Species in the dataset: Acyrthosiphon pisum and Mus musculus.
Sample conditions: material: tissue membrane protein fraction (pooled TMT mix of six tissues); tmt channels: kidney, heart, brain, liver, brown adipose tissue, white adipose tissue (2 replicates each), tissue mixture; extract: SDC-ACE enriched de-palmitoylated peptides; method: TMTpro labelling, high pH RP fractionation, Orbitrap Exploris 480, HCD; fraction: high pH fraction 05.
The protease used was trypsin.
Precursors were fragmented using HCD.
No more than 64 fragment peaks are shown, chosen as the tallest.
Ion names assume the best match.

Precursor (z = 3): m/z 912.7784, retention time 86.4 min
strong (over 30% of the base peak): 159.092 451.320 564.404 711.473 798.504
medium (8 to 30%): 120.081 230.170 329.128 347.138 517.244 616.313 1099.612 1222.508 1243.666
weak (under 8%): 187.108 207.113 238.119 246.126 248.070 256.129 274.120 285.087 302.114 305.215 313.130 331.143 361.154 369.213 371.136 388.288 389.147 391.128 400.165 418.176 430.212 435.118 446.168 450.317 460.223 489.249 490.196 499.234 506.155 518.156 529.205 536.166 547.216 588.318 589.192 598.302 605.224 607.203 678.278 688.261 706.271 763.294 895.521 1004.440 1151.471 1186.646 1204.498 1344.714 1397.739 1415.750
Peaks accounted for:
  451.320 y1+ +K[TMTpro]
  564.404 y2+ +L
  711.473 y3+ +F
  798.504 y4+ +S
  1099.612 y6+ +WD
  1186.646 y7+ +S
  1243.666 y8+ +G
  1344.714 y9+ +T
  1415.750 y10+ +A
  187.108 b2+ +VS
  347.138 b3+ +C[Carbamidomethyl]
  460.223 b4+ +L
  517.244 b5+ +G
  616.313 b6+ +V
  1004.440 b10+
  1151.471 b11+ +M[Oxidation]
  1222.508 b12+ +A
  895.521 y5-H2O+
  1397.739 y10-H2O+
  329.128 b3-H2O+
  499.234 b5-H2O+
  598.302 b6-H2O+
  1204.498 b12-H2O+
  489.249 a5+
  588.318 a6+
  246.126 int(C[Carbamidomethyl]L-CO)
  248.070 int(SC[Carbamidomethyl])
  274.120 int(C[Carbamidomethyl]L)
  302.114 int(WD)
  331.143 int(C[Carbamidomethyl]LG)
  361.154 int(SC[Carbamidomethyl]L)
  371.136 int(SWD-H2O)
  389.147 int(SWD)
  391.128 int(DGM[Oxidation]A)
  418.176 int(SC[Carbamidomethyl]LG)
  430.212 int(C[Carbamidomethyl]LGV)
  435.118 int(DDGM[Oxidation])
  446.168 int(GSWD)
  120.081 immonium F
  159.092 immonium W
  305.215 intact tag
Suggested sequence: VSC[Carbamidomethyl]LGVTDDGM[Oxidation]AVATGSWDSFLK[TMTpro]
Est. probability: 99%
Mods: carbamidomethylation on C3, oxidation on M11 and a TMTpro tag on K23
Formula: C112[13C]7H187N27[15N]2O40S2
Precursor error: +1.0 ppm
Explained intensity: 83%
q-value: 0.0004
Precursor neutral mass: 2735.313 Da
Order not shown by the fragments: V1-S2, T7-G10, W18-D19